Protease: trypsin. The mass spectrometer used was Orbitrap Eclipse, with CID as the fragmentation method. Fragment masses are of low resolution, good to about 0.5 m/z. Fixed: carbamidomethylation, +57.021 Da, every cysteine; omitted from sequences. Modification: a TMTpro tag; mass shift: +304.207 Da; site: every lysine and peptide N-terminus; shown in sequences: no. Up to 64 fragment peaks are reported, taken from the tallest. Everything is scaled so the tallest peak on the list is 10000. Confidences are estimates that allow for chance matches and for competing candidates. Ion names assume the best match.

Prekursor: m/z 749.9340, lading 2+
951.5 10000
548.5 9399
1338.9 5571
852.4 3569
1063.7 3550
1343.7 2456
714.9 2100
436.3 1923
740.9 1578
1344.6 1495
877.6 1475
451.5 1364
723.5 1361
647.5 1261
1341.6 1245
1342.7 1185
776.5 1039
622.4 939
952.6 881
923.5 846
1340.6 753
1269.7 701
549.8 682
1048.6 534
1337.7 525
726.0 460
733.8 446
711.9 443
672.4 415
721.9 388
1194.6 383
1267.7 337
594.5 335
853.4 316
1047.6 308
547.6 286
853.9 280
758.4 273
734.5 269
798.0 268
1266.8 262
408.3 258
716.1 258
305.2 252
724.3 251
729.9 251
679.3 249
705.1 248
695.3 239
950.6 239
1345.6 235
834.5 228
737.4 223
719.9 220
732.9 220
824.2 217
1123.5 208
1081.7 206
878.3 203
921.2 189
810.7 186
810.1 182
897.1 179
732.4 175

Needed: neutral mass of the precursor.
Applying (m/z − 1.00728) × 2 yields 1497.853 Da.

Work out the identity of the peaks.
451.5  y(1)
548.5  y(2)
647.5  y(3)
776.5  y(4)
877.6  y(5)
1063.7  y(6)
436.3  b(1)
622.4  b(2)
723.5  b(3)
852.4  b(4)
951.5  b(5)
1048.6  b(6)
834.5  b(4)-H2O
408.3  a(1)
594.5  a(2)
923.5  a(5)
740.9  p-H2O²⁺
724.3  b(3) 13C
853.4  b(4) 13C
952.6  b(5) 13C

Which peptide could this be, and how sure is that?
MWTEVPK
Match probability: 0.99